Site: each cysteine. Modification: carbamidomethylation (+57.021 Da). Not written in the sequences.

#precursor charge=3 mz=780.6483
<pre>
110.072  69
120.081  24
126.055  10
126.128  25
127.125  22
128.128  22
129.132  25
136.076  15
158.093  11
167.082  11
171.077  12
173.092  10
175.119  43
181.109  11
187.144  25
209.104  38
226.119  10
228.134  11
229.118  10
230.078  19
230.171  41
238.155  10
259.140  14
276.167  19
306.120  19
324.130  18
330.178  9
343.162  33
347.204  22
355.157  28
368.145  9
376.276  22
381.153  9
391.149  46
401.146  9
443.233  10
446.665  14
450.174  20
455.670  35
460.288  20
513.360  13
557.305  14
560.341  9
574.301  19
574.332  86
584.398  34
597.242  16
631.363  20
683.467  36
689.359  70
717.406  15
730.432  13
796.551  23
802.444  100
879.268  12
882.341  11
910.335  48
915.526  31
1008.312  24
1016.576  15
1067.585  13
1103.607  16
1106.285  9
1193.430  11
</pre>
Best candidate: HADGS[+79.9663]FS[+79.9663]DEMSTILDNLATR
Assignment confidence: very strong
Competing matches: nothing close
Precursor error: +2.2 ppm
Protein match: Pro-glucagon (Gcg, P55095)
Location: 146-165
Taxon: Mus musculus
Annotation: 802.444 (y7+) | 574.332 (y5+) | 689.359 (y6+) | 110.072 (imm(H)) | 175.119 (y1+) | 209.104 (b2+) | 343.162 (int. LDN) | 915.526 (y8+) | 120.081 (imm(F)) | 1008.312 (b9-H3PO4+) | 347.204 (y3+) | 450.174 (b5-H3PO4+) | 460.288 (y4+) | 230.078 (int. DN) | 276.167 (y2+) | 306.120 (b3-H2O+) | 324.130 (b3+) | 1103.607 (y10+) | 597.242 (b6-H3PO4+) | 1016.576 (y9+) | 259.140 (y2-NH3+) | 557.305 (y5-NH3+) | 879.268 (b8-H3PO4+) | 158.093 (y1-NH3+) | 228.134 (int. NL) | 181.109 (a2+) | 229.118 (int. LD) | 173.092 (int. AT) | 330.178 (y3-NH3+) | 1106.285 (b9+) | 381.153 (b4+)

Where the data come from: Sample from Mus musculus. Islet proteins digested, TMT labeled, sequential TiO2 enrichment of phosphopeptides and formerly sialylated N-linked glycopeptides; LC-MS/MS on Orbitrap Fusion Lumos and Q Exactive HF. Sample conditions: strain: C57BL/6J; material: pancreatic islets.